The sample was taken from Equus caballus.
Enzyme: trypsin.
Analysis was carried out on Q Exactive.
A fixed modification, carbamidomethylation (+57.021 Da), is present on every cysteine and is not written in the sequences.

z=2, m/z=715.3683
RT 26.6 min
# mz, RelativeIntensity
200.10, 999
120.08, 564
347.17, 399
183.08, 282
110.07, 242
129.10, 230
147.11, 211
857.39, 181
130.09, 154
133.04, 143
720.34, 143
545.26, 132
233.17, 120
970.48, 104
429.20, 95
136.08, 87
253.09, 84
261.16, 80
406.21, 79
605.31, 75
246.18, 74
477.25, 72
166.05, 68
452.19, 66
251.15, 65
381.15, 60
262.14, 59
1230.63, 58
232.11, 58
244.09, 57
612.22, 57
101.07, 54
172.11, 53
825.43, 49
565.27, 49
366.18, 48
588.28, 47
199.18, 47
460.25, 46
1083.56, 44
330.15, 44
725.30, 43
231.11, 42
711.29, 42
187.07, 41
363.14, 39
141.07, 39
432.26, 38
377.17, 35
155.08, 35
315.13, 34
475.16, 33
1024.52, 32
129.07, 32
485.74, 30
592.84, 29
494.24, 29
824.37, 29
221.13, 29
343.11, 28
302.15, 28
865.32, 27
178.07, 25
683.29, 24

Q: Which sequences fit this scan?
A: AQFILHDQACVK (confident)

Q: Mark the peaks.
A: y1 147.11, y2 246.18, y3 406.21, y4 477.25, y5 605.31, y6 720.34, y7 857.39, y7++ 429.20, y8 970.48, y8++ 485.74, y9 1083.56, y10 1230.63, b2 200.10, b3 347.17, b4 460.25, b7 825.43, b9 1024.52, y1-H2O 129.10, y1-NH3 130.09, y5-NH3 588.28, b2-NH3 183.08, b3-NH3 330.15, a2 172.11, a4 432.26, internal FI-CO 233.17, internal DQ 244.09, internal LH 251.15, internal HD 253.09, internal FI 261.16, internal DQA 315.13, internal LHD 366.18, internal HDQ 381.15, internal HDQA 452.19, internal DQAC 475.16, internal LHDQ 494.24, imm(Q) 101.07, imm(H) 110.07, imm(F) 120.08, imm(C(cam)) 133.04

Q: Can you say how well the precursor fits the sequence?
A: +2.6 ppm, based on a calculated m/z of 715.3665.